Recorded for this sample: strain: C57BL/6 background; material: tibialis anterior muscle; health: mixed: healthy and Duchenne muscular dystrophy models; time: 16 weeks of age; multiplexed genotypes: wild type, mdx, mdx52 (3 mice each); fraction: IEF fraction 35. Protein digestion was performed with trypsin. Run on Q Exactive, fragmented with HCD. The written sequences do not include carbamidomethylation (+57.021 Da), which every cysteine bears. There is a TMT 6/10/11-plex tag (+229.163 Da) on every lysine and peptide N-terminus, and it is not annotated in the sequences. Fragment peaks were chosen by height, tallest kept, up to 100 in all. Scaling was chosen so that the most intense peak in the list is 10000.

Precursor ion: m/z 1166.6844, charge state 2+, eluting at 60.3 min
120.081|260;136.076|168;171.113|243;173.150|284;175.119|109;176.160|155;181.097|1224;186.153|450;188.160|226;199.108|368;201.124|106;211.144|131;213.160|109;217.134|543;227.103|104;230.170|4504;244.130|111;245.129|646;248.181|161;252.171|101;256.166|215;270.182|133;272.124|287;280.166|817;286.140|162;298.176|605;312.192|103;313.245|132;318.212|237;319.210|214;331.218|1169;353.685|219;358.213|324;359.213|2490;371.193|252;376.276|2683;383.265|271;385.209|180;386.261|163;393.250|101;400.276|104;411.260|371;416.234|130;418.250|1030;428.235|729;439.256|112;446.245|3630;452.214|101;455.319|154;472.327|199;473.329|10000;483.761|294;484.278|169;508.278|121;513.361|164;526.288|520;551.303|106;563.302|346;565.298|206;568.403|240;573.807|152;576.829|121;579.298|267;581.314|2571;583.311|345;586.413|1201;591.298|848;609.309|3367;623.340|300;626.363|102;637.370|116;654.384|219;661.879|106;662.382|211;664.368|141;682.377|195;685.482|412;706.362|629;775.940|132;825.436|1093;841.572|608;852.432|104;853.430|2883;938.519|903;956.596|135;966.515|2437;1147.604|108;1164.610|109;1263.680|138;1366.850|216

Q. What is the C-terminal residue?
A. Lysine, K.

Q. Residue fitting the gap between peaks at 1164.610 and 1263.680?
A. A residue mass of 99.068, that of valine (V), matches the observed gap of 99.070.

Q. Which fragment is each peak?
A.
immonium F: 120.081
immonium Y: 136.076
internal-PT-CO: 171.113
internal-PT-H2O: 181.097
internal-PT: 199.108
internal-TV: 201.124
internal-LP: 211.144
internal-VI: 213.160
internal-PF-CO: 217.134
cleaved tag: 230.170
internal-PF: 245.129
internal-GVV: 256.166
internal-DGV: 272.124
internal-PTV-H2O: 280.166
internal-IDG: 286.140
internal-PTV: 298.176
internal-LPT: 312.192
a1: 331.218
internal-PFL: 358.213
b1: 359.213
internal-DGVV: 371.193
y1: 376.276
internal-VIDG: 385.209
internal-LPTV: 411.260
a2: 418.250
b2-H2O: 428.235
b2: 446.245
y2-H2O: 455.319
y2: 473.329
internal-PTVID: 526.288
y3-H2O: 568.403
a3: 581.314
internal-PTVIDG: 583.311
y3: 586.413
b3-H2O: 591.298
b3: 609.309
y4: 685.482
b4: 706.362
a5: 825.436
y6: 841.572
b5: 853.430
a6: 938.519
y7: 956.596
b6: 966.515
b8: 1164.610
b9: 1263.680
y11: 1366.850

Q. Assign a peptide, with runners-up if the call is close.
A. {"ESYPFLPTVIDGVVLPK": "99%"}

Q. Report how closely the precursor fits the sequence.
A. The calculated value is m/z 1166.6821, and the resulting error is +2.0 ppm.

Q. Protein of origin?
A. Carboxylesterase 1D (Ces1d, Q8VCT4), residues 313 to 329.

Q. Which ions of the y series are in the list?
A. y1, y2, y3, y4, y6, y7 and y11.

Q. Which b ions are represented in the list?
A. b1, b2, b3, b4, b5, b6, b8 and b9.